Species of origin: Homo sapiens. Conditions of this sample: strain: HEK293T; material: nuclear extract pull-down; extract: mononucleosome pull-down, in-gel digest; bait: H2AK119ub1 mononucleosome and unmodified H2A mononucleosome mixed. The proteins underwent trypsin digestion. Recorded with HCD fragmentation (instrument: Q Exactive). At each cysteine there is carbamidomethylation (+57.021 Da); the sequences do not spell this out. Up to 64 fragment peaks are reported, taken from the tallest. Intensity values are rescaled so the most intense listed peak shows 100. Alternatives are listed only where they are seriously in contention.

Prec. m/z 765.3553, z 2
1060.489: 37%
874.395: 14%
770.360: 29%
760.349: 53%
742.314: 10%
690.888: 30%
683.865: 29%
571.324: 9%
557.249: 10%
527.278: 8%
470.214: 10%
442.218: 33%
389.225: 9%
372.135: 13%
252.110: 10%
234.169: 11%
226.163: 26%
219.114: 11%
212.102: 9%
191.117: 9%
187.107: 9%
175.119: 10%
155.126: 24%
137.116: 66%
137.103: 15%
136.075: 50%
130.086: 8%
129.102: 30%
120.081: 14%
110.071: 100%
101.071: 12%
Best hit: FANHSVNPNCYAK(+8) [99%]
Elemental formula: C60[13C]6H96N18[15N]2O20S
Mass error: -0.8 ppm
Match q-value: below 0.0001
Measured neutral mass: 1528.696 Da
Annotation:
1060.489: 37% <y9>
874.395: 14% <y7>
770.360: 29% <b7>
760.349: 53% <y6>
742.314: 10% <none>
690.888: 30% <none>
683.865: 29% <none>
571.324: 9% <none>
557.249: 10% <b5>
527.278: 8% <none>
470.214: 10% <b4>
442.218: 33% <a4>
389.225: 9% <y3>
372.135: 13% <int. PNC>
252.110: 10% <int. NH>
234.169: 11% <none>
226.163: 26% <y2>
219.114: 11% <b2>
212.102: 9% <int. NP>
191.117: 9% <a2>
187.107: 9% <int. SV>
175.119: 10% <none>
155.126: 24% <y1>
137.116: 66% <y1-18>
137.103: 15% <none>
136.075: 50% <imm. Y>
130.086: 8% <none>
129.102: 30% <none>
120.081: 14% <imm. F>
110.071: 100% <imm. H>
101.071: 12% <none>